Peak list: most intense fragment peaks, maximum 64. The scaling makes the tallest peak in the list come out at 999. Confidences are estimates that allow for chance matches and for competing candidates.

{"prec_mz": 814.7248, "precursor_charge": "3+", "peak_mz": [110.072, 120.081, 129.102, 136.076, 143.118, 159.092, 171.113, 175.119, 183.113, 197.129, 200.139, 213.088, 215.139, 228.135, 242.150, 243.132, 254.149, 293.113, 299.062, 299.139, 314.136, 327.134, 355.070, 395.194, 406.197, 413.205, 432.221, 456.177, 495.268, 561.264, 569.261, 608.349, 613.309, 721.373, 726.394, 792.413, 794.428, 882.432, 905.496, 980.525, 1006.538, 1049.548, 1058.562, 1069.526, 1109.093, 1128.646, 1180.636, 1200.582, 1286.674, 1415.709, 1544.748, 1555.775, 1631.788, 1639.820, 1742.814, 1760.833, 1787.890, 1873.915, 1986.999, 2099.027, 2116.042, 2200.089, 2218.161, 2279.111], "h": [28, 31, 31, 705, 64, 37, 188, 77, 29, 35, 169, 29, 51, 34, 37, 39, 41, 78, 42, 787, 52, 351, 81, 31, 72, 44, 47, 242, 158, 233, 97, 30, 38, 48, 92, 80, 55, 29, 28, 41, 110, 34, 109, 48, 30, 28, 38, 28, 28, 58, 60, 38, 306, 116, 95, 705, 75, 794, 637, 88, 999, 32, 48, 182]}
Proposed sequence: YYELIESEELDRILDEGAER, confident
PTMs: none
Chemical formula: C106H164N26O40
Monoisotopic mass: 2441.1598 Da
Precursor mass error: -3.0 ppm
Matched intensity: 76%
Bonds covered: 14 of 19
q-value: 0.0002
Protein match: Tryptophan--tRNA ligase (trpS, P21656)
Taxon: Bacillus subtilis
Measured neutral mass: 2441.153 Da
Labelled peaks:
ion	m/z
imm(Y)	136.08
y1	175.12
internal-EL-CO	215.14
internal-EL	243.13
internal-YE	293.11
a2	299.14
b2	327.13
y7^2+	395.19
internal-YEL	406.20
y4	432.22
b3	456.18
y5	561.26
b4	569.26
y9	1058.56
y11	1286.67
y12	1415.71
y13	1544.75
y14	1631.79
y15-H2O	1742.81
y15	1760.83
y16	1873.92
y17	1987.00
y18-NH3	2099.03
y18	2116.04
y19	2279.11

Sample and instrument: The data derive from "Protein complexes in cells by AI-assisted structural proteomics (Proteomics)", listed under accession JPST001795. This sample is of Bacillus subtilis subsp. subtilis str. 168 origin. Cells lysed with lysozyme and sonication, proteins precipitated with chloroform/methanol, reduced, alkylated with acrylamide and digested with LysC/trypsin, then cleaned on C18 StageTips; 90 min reversed-phase nanoLC on a Q Exactive HF with HCD. Sample conditions: strain: 168. The proteins were cleaved with trypsin.